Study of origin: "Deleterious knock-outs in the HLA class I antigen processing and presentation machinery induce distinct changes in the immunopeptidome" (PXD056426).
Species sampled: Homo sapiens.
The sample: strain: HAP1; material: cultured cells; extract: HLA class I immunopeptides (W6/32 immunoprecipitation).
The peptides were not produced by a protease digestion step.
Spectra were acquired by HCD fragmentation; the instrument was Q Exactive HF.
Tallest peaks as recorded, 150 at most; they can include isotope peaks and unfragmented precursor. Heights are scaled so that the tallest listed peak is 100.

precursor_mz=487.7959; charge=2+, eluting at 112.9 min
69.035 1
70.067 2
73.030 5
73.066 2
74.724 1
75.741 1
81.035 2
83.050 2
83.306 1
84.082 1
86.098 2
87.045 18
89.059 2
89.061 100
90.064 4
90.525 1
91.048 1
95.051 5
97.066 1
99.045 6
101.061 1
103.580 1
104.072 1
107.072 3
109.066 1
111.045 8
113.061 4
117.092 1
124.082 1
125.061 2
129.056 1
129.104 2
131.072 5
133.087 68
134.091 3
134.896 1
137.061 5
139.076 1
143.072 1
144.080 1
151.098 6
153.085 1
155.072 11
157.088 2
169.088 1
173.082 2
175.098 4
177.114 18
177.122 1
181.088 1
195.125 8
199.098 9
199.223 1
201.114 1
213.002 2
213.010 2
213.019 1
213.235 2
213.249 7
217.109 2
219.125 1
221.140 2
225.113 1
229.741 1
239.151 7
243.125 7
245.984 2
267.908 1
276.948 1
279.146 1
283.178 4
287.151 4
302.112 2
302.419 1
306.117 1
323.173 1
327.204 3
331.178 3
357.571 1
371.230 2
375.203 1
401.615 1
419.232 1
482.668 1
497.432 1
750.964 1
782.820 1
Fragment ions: no ion series assigned
Shortlist: none found
Neutral mass: 973.577 Da